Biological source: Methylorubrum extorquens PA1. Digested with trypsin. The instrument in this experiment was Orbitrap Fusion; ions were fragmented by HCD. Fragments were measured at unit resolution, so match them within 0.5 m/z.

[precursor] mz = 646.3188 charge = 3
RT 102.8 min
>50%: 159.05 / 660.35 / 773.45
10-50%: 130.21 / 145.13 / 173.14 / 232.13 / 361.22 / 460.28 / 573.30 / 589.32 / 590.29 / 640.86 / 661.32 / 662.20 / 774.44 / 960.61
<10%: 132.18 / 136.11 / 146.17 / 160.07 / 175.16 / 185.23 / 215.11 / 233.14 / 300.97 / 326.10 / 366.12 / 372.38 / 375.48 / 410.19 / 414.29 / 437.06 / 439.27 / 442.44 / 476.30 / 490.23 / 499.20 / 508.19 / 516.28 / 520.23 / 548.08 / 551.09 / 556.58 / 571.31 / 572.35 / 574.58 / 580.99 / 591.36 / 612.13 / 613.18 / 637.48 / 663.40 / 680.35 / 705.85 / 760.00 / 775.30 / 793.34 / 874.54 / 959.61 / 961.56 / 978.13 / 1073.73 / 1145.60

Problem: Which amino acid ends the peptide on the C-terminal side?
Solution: R (arginine).

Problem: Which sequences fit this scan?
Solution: TASYDAAIANWLAEVEGR (prob. 99%)

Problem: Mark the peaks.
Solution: y1 at 175.16 | y2 at 232.13 | y3 at 361.22 | y4 at 460.28 | y5 at 589.32 | y6 at 660.35 | y7 at 773.45 | y8 at 959.61 | b2 at 173.14 | b7 at 680.35 | b8 at 793.34 | y2-NH3 at 215.11 | y5-H2O at 571.31 | b5-H2O at 520.23 | a2 at 145.13 | imm Y at 136.11 | imm W at 159.05 | y5 isotope at 590.29 | y6 isotope at 661.32 | y7 isotope at 774.44

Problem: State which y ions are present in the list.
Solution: y1, y2, y3, y4, y5, y6, y7 and y8.

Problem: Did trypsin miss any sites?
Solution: None present.